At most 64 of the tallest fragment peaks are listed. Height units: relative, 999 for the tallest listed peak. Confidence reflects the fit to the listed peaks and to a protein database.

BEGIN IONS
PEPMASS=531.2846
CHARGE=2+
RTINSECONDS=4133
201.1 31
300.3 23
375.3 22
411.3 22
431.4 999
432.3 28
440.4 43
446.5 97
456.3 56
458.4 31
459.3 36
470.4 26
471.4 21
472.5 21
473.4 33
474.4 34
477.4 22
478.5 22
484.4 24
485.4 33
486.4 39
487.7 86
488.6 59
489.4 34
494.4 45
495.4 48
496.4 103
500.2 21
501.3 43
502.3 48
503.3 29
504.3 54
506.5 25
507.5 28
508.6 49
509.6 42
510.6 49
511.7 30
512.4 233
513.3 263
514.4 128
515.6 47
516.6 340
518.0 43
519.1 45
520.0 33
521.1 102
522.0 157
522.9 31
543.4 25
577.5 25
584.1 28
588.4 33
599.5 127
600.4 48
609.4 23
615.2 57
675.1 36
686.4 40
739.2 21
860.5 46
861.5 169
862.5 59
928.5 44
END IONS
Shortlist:
1) LSC[Propionamide]EAQLVK (90%)
Precursor error: -3.8 ppm | Intensity explained: 35% | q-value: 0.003 | Source protein: CDK5 regulatory subunit-associated protein 2 (CDK5RAP2, Q96SN8)
What each peak is: 431.4 = y7(2+), 861.5 = y7, 522.0 = precursor-18(2+), 487.7 = y4, 862.5 = y7 iso1, 504.3 = b4, 686.4 = b6-17, 201.1 = b2, 470.4 = y4-17, 375.3 = b3

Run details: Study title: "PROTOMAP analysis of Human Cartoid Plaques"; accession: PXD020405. Sample from Homo sapiens. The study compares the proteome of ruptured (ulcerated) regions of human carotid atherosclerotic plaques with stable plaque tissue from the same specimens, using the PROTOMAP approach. Recorded for this sample: material: carotid atherosclerotic plaque tissue; clinical group: carotid atherosclerosis; method: SDS-PAGE in-gel tryptic digest, label-free LC-MS/MS; fraction: gel band 4. The sample was digested using trypsin. Fragmentation was done with CID. Expect fragment mass errors of up to 0.5 m/z.